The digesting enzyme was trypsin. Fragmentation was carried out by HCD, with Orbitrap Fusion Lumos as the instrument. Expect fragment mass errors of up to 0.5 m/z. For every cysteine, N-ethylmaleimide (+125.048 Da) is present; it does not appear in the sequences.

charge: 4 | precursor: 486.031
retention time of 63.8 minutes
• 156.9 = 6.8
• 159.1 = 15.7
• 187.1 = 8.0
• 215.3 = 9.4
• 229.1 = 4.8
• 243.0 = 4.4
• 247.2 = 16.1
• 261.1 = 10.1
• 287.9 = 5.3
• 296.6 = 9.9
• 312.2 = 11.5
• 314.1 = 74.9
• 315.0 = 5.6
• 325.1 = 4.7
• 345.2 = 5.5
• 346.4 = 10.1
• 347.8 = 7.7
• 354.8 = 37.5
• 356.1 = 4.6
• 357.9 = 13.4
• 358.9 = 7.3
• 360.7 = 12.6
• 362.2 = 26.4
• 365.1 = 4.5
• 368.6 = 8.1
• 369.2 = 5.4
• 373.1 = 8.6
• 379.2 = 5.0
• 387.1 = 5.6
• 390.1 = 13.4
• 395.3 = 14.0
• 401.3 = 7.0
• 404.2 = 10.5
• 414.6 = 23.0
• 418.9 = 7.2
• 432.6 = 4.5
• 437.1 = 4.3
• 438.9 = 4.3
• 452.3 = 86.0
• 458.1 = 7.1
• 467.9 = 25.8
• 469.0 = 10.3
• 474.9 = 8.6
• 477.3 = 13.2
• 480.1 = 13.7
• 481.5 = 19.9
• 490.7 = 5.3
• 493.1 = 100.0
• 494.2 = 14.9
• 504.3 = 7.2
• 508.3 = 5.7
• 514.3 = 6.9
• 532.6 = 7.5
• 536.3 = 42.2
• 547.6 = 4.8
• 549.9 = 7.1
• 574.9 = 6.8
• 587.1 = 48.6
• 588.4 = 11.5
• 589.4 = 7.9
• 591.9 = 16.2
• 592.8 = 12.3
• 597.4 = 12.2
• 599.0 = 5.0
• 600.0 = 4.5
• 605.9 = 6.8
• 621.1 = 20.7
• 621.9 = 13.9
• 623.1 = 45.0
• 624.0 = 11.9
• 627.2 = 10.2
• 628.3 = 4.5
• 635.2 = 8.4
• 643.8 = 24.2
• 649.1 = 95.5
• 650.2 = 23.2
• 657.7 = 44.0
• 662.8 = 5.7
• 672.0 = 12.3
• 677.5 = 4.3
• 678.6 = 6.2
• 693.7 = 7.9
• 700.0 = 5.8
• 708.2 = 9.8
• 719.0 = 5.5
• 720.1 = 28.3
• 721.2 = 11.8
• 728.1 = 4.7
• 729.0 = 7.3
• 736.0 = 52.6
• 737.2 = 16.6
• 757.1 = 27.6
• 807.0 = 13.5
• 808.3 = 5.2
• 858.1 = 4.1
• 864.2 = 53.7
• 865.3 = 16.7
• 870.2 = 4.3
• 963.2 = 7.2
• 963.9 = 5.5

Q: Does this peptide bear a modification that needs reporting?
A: No.

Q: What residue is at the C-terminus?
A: It is arginine (R).

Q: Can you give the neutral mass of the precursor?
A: Using (m/z − 1.00728) × 4, the mass is 1940.095 Da.

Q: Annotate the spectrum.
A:
mz,ion
401.3,y(3)
314.1,y(5)²⁺
467.9,y(8)²⁺
536.3,y(9)²⁺
452.3,y(12)³⁺
587.1,b(5)
504.3,b(9)²⁺
657.7,b(12)²⁺
649.1,b(12)-H2O²⁺

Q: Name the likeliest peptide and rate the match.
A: RTTIDLGIHGLHPELIR
Match probability: 0.99
Lower-ranked matches: none in contention

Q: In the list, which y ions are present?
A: y3, y5, y8, y9 and y12.